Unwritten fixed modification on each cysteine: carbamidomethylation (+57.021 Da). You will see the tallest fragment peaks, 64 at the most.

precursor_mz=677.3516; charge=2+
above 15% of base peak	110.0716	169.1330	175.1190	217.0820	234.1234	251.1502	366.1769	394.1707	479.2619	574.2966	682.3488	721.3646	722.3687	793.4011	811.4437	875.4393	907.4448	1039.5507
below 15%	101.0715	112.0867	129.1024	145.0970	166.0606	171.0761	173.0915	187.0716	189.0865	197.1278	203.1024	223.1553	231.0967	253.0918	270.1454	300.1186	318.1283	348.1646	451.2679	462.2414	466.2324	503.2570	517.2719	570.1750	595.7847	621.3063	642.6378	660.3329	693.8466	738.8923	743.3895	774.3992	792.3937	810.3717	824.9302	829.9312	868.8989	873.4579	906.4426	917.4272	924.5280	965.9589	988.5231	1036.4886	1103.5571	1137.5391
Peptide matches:
* LHDIPATVAGGM(ox)R, probability 0.90
Modified residues: oxidation on M12
Monoisotopic mass: 1352.6871 Da
Mass error: +1.2 ppm
Matched intensity: 49%
Protein: Orotidine 5'-phosphate decarboxylase (pyrF, Q0RF82)
Precursor neutral mass: 1352.689 Da
Matched peaks:
175.1190 y1
875.4393 y9
988.5231 y10
1103.5571 y11
251.1502 b2
366.1769 b3
479.2619 b4
811.4437 y9-CH4SO
924.5280 y10-CH4SO
1039.5507 y11-CH4SO
348.1646 b3-H2O
223.1553 a2
451.2679 a4
270.1454 PAT internal
110.0716 immonium H
112.0867 immonium R-NH3

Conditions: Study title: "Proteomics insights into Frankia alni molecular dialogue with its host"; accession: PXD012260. The sample was obtained from Frankia alni ACN14a. Conditions of this sample: strain: ACN14a. The peptides come from proteins digested with trypsin. Data were collected on Q Exactive.